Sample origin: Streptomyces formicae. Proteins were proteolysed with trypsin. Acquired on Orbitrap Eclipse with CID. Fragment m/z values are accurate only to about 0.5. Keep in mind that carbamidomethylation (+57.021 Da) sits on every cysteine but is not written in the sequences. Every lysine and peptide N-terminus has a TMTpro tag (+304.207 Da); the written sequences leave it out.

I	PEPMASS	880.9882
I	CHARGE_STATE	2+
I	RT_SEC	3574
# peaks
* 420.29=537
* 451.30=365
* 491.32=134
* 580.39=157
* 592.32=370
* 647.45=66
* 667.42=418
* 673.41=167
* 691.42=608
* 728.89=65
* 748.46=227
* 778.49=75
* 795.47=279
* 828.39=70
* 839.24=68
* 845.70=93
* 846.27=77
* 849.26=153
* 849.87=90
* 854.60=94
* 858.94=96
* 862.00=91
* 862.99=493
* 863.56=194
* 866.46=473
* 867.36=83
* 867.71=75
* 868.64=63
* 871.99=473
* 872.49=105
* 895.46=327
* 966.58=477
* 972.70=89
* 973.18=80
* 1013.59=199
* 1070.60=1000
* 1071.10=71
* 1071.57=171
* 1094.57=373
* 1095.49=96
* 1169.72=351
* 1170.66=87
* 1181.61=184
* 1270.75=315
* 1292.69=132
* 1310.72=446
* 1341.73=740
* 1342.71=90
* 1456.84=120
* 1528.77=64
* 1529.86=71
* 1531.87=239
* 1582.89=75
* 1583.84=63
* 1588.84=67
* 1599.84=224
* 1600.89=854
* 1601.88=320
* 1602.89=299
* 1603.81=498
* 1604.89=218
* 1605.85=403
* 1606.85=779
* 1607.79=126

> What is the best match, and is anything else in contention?
  DATVGFAQSEK (secure, 99%)

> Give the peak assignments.
| m/z | ion |
|---|---|
| 451.30 | y1 |
| 580.39 | y2 |
| 667.42 | y3 |
| 795.47 | y4 |
| 866.46 | y5 |
| 1013.59 | y6 |
| 1070.60 | y7 |
| 1169.72 | y8 |
| 1270.75 | y9 |
| 1341.73 | y10 |
| 420.29 | b1 |
| 491.32 | b2 |
| 592.32 | b3 |
| 691.42 | b4 |
| 748.46 | b5 |
| 895.46 | b6 |
| 966.58 | b7 |
| 1094.57 | b8 |
| 1181.61 | b9 |
| 1310.72 | b10 |
| 778.49 | y4-NH3 |
| 673.41 | b4-H2O |
| 1292.69 | b10-H2O |
| 871.99 | prec-H2O++ |
| 867.36 | y5 isotope |
| 1095.49 | b8 isotope |
| 1170.66 | y8 isotope |
| 1342.71 | y10 isotope |

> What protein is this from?
Ribose ABC transport system, periplasmic ribose-binding protein RbsB (KY5_7372c, A0A291QKP0), residues 72 to 82.